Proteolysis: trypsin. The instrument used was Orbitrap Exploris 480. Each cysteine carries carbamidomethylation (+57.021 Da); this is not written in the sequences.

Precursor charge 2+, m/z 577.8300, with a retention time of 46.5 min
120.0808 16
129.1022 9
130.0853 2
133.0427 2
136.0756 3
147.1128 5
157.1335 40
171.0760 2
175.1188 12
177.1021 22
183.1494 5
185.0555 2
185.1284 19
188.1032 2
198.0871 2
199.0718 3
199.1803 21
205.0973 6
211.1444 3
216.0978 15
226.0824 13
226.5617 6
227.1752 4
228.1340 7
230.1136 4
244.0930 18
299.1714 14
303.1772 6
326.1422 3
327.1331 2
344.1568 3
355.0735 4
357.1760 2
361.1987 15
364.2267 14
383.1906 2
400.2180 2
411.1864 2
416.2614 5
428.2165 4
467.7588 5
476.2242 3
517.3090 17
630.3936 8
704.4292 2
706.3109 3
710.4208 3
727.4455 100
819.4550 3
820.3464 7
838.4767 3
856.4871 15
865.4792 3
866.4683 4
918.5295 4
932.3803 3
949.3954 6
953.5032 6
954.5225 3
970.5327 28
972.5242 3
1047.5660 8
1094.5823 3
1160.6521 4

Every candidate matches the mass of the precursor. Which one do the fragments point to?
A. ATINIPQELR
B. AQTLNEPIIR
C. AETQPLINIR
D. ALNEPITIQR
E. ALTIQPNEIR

Candidate D: ALNEPITIQR. A count of matched b and y ions gives 2 for A, 1 for B, 1 for C, 12 for D and 3 for E.

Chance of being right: 99%
Interpreted peaks: 157.13 -> a2+, 175.12 -> y1+, 183.15 -> internal-PI-CO, 185.13 -> b2+, 211.14 -> internal-PI, 216.10 -> internal-NE-CO, 226.08 -> internal-NE-H2O, 228.13 -> internal-LN, 244.09 -> internal-NE, 299.17 -> b3+, 303.18 -> y2+, 357.18 -> internal-LNE, 364.23 -> y6++, 400.22 -> a4+, 411.19 -> b4-NH3+, 416.26 -> y3+, 428.22 -> b4+, 517.31 -> y4+, 630.39 -> y5+, 710.42 -> y6-NH3+, 727.45 -> y6+, 838.48 -> y7-H2O+, 856.49 -> y7+, 953.50 -> y8-NH3+, 970.53 -> y8+